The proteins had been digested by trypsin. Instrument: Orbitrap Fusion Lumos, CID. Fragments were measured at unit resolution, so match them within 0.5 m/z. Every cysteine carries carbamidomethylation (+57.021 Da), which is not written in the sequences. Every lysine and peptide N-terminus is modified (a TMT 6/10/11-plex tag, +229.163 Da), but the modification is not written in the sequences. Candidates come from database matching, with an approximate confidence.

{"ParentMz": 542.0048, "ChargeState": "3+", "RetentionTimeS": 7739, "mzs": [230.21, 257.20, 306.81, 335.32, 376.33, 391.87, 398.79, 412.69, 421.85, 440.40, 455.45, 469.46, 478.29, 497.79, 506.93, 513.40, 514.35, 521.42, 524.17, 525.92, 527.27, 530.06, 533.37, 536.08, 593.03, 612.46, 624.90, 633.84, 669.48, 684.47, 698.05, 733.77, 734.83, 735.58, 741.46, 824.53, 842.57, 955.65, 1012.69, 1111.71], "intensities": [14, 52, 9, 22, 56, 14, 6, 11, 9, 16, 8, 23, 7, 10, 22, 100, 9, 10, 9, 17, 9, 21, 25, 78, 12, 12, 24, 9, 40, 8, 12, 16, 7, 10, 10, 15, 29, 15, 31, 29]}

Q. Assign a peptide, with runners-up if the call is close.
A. PLPFGTLGVHK
Assignment confidence: 99%
Alternative assignments: none found

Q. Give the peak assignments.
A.
257.20 y2²⁺
306.81 y3²⁺
335.32 y4²⁺
376.33 y1
391.87 y5²⁺
421.85 b6²⁺
440.40 b2
469.46 b7-H2O²⁺
478.29 b7²⁺
506.93 b8²⁺
513.40 y2
514.35 y2+i
536.08 precursor-H2O³⁺
593.03 y9²⁺
612.46 y3
624.90 b10²⁺
669.48 y4
684.47 b4
741.46 b5
824.53 b6-H2O
842.57 b6
955.65 b7
1012.69 b8
1111.71 b9

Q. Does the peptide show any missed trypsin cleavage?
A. Missed sites: 0.

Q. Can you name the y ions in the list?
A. y1, y2, y3, y4, y5 and y9.

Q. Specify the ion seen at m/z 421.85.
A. The ion b6²⁺ gives the peak at m/z 421.85; it corresponds to the first 6 residues (PLPFGT), charge 2+.